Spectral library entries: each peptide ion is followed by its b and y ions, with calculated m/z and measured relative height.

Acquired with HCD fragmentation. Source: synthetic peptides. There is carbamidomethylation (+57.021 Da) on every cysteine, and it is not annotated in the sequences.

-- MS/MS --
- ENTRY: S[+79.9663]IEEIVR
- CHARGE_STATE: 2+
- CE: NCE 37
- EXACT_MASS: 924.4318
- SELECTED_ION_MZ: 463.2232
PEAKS
175.119 43 y1
274.187 19 y2
387.271 31 y3
516.314 49 y4
645.357 100 y5
758.441 11 y6

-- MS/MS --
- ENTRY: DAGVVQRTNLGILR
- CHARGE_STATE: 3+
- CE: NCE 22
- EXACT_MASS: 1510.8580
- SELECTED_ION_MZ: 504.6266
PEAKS
187.071 11 b2
244.093 16 b3
343.161 13 b4
442.230 3 b5
458.309 6 y4
471.796 4 y8++
527.786 2 b10++
535.825 22 y9++
571.393 2 y5
585.359 100 y10++
634.893 10 y11++
663.404 63 y12++
685.436 1 y6

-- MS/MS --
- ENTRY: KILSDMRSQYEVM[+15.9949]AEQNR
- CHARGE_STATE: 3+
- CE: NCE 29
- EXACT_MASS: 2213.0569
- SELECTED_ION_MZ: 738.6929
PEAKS
175.119 21 y1
242.186 7 b2
355.270 4 b3
417.220 6 y3
546.263 3 y4
557.329 4 b5
611.816 6 b10++
617.300 15 y5
676.337 6 b11++
725.872 4 b12++
764.336 10 y6
799.389 9 b13++
829.375 36 y13++
863.404 6 y7
886.888 7 y14++
899.429 7 b15++
930.404 37 y15++
986.946 100 y16++
1043.488 45 y17++
1155.510 3 y9

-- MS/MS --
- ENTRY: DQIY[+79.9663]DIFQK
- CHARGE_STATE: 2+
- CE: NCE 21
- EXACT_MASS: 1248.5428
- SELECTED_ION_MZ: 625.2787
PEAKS
147.113 12 y1
244.093 100 b2
275.171 10 y2
357.177 26 b3
422.240 15 y3
503.736 25 y7++
535.324 6 y4
567.765 8 y8++
600.207 9 b4
650.351 14 y5
715.233 6 b5
828.318 9 b6
893.380 88 y6
975.386 5 b7
1006.465 92 y7
1103.444 4 b8

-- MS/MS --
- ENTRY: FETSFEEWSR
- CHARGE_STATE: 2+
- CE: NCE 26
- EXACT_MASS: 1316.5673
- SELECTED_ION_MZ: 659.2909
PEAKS
175.119 3 y1
262.151 7 y2
277.118 59 b2
378.166 12 b3
427.196 3 y6++
448.230 10 y3
465.198 3 b4
521.235 9 y8++
577.273 15 y4
585.757 1 y9++
612.266 1 b5
706.315 27 y5
741.309 1 b6
853.384 29 y6
940.416 38 y7
1041.464 100 y8
1170.506 8 y9

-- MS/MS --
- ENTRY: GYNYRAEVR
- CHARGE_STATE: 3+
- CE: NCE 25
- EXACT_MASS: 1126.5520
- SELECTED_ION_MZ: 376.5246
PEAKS
175.119 3 y1
221.092 4 b2
274.187 11 y2
315.688 2 y5++
397.219 14 y6++
454.241 100 y7++
474.267 3 y4
535.773 3 y8++

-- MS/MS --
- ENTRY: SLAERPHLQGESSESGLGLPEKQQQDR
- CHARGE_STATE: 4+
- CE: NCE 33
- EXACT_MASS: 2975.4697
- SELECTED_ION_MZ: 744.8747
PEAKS
175.119 22 y1
201.123 15 b2
272.160 4 b3
290.146 3 y2
396.212 16 b7++
401.203 1 b4
401.712 10 y6++
418.204 6 y3
452.754 3 b8++
466.233 4 y7++
514.760 55 y8++
516.783 11 b9++
545.294 5 b10++
546.263 13 y4
557.304 14 b5
571.302 4 y9++
599.812 4 y10++
609.815 11 b11++
653.331 7 b12++
654.357 3 b6
674.322 24 y5
684.865 3 y12++
696.847 5 b13++
728.381 6 y13++
761.368 13 b14++
791.416 27 b7
792.902 2 y14++
802.417 22 y6
804.884 6 b15++
833.395 26 b16++
836.418 4 y15++
879.935 6 y16++
889.937 4 b17++
902.446 2 y24+++
904.500 13 b8
918.448 17 b18++
926.125 7 y25+++
931.459 11 y7
944.456 2 y17++
972.966 7 y18++
974.990 2 b19++
1028.512 100 y8
1032.558 7 b9
1036.996 2 y19++
1089.580 1 b10
1141.596 4 y9
1198.617 15 y10
1218.623 3 b11
1305.655 1 b12
1311.702 1 y11
1368.723 2 y12
1455.755 2 y13

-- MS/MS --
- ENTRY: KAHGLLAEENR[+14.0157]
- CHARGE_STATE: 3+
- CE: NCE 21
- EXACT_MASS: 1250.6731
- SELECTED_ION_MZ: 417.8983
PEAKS
189.135 4 y1
200.139 2 b2
216.614 1 y3++
254.156 17 b5++
281.135 6 y4++
303.178 20 y2
310.698 88 b6++
316.654 24 y5++
337.198 6 b3
346.216 75 b7++
373.196 18 y6++
394.220 5 b4
410.737 38 b8++
432.220 57 y3
458.248 2 y8++
475.259 8 b9++
507.304 37 b5
526.778 5 y9++
532.280 1 b10++
561.263 92 y4
620.388 27 b6
632.300 100 y5
691.425 13 b7
745.384 15 y6
820.468 3 b8

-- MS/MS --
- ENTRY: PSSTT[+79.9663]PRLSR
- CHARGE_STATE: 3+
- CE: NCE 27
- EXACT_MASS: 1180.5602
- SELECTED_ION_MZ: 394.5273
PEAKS
175.119 3 y1
185.092 5 b2
272.124 1 b3
314.698 100 y5++
375.235 2 y3
499.245 5 y8++
542.761 18 y9++
628.389 2 y5

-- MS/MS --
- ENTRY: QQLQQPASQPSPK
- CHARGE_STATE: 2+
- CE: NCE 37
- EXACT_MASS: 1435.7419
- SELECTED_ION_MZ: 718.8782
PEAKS
147.113 5 y1
244.166 48 y2
257.124 32 b2
331.198 11 y3
370.208 24 b3
406.219 3 y8++
428.250 55 y4
498.267 4 b4
556.309 3 y5
626.326 3 b5
643.341 16 y6
714.378 7 y7
794.416 4 b7
811.431 100 y8
939.489 8 y9
1067.548 7 y10
1180.632 12 y11

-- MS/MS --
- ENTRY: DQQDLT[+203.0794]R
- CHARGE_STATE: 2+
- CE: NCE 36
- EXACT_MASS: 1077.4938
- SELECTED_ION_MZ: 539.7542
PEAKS
175.119 92 y1
244.093 100 b2
372.151 20 b3
479.246 7 y2
487.178 52 b4
592.330 28 y3
600.262 12 b5
707.357 46 y4
835.416 83 y5